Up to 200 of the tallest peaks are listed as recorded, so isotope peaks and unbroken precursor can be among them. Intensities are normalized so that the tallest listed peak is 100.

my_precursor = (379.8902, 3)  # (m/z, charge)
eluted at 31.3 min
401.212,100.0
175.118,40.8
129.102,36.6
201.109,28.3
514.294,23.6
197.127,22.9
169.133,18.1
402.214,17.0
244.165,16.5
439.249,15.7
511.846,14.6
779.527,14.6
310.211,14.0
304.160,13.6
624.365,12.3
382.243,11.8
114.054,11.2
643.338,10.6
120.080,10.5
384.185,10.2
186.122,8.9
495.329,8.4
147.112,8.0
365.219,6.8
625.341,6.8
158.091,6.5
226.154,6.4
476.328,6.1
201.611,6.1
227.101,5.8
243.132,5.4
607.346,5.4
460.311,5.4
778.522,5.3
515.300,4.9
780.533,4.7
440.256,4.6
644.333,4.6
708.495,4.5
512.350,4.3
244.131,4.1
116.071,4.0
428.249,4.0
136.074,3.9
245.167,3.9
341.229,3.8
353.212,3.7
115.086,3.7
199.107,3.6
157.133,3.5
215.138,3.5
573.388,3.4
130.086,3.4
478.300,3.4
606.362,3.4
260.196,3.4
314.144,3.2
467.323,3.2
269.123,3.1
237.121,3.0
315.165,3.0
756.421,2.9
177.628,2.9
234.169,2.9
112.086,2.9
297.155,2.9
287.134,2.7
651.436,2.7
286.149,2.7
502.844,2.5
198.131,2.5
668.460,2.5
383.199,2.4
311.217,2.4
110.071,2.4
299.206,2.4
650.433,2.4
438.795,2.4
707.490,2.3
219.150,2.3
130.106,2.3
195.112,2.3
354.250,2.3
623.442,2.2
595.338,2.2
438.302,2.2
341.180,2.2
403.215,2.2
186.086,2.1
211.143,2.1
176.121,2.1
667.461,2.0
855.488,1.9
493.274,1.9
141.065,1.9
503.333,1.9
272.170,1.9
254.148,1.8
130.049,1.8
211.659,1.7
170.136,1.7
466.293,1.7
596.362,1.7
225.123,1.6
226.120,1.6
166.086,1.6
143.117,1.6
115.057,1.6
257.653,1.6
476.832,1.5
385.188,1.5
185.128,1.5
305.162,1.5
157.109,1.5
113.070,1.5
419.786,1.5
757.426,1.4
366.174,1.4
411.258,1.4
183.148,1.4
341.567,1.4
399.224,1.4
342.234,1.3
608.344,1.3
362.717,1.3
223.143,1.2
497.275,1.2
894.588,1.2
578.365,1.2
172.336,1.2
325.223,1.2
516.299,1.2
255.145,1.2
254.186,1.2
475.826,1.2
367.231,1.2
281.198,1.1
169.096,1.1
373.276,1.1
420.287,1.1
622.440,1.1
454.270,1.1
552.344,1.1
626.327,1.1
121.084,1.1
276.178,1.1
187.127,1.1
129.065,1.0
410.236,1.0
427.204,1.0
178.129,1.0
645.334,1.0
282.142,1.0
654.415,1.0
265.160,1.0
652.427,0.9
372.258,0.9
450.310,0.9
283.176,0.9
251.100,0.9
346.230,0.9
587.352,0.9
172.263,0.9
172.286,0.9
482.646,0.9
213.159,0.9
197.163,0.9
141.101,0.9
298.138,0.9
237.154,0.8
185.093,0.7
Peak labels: 175.12 is y1; 304.16 is y2; 401.21 is y3; 201.11 is y3 2+; 514.29 is y4; 257.65 is y4 2+; 643.34 is y5; 756.42 is y6; 855.49 is y7; 428.25 is y7 2+; 186.12 is b2; 283.18 is b3; 382.24 is b4; 495.33 is b5; 624.37 is b6; 157.11 is y1-H2O; 158.09 is y1-NH3; 286.15 is y2-H2O; 287.13 is y2-NH3; 383.20 is y3-H2O; 384.19 is y3-NH3; 169.10 is b2-NH3; 365.22 is b4-NH3; 478.30 is b5-NH3; 606.36 is b6-H2O; 607.35 is b6-NH3; 354.25 is a4; 169.13 is int(PV-CO); 183.15 is int(LP-CO); 197.13 is int(PV); 199.11 is int(PE-CO); 211.14 is int(LP); 213.16 is int(VL); 215.14 is int(LE-CO); 225.12 is int(LE-H2O); 226.15 is int(KP); 227.10 is int(PE); 243.13 is int(LE); 310.21 is int(PVL); 325.22 is int(KPV); 438.30 is int(KPVL); 112.09 is Imm-R-NH3; 170.14 is int(PV-CO) iso1; 176.12 is y1 iso1; 187.13 is b2 iso1; 198.13 is int(PV) iso1; 201.61 is y3 2+ iso1; 305.16 is y2 iso1; 311.22 is int(PVL) iso1; 385.19 is y3-NH3 iso1; 402.21 is y3 iso1; 403.22 is y3 iso2; 515.30 is y4 iso1; 516.30 is y4 iso2; 608.34 is b6-NH3 iso1; 757.43 is y6 iso1
Best hit: GKPVLELPER [very strong]
Molecular formula: C51H88N14O15 | Error: -5.8 ppm | Backbone bonds with an ion: 8 of 9 | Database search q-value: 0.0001 | Protein's organism: Homo sapiens | Precursor neutral mass: 1136.649 Da | Order not shown by the fragments: G1-K2

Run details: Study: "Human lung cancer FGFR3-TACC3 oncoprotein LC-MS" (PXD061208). Origin (species): Homo sapiens. Sample details: strain: A549; material: cell lysate immunoprecipitate; genotype: FGFR3 overexpression; extract: anti-FLAG immunoprecipitation. Digest: trypsin. Fragmentation: HCD; instrument: Orbitrap Exploris 480.